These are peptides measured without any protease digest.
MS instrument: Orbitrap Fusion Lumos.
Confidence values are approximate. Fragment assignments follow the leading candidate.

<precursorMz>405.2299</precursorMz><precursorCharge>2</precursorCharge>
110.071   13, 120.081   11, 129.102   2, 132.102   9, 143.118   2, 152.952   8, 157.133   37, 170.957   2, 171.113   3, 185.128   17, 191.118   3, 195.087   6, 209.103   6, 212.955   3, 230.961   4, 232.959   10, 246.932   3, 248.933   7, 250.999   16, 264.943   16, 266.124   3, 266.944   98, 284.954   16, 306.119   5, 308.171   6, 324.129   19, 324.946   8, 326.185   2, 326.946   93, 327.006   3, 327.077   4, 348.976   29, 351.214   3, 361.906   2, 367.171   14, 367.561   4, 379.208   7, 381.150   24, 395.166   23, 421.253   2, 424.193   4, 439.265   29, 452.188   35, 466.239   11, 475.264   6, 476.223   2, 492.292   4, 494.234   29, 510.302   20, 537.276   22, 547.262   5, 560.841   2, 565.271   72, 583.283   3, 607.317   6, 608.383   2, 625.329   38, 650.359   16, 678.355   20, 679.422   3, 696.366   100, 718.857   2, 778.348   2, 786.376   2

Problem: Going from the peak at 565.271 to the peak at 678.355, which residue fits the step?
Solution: The observed gap, 113.084, agrees with the residue mass of leucine or isoleucine (L/I), 113.084.

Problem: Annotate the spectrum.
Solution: 110.071: imm(H) | 132.102: y1 | 157.133: a2 | 185.128: b2 | 266.124: int. AHG | 308.171: int. HGL | 324.129: int. DAH | 379.208: int. AHGL | 381.150: int. DAHG | 395.166: int. ADAH | 421.253: y4-H2O | 439.265: y4 | 510.302: y5 | 537.276: a6 | 547.262: b6-H2O | 565.271: b6 | 607.317: y6-H2O | 625.329: y6 | 650.359: a7 | 678.355: b7 | 696.366: y7

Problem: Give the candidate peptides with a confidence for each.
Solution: IADAHGLL
Match confidence: 0.99
Runners-up: none close

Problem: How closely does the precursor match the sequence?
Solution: We calculate m/z 405.2294, so the error is +1.2 ppm.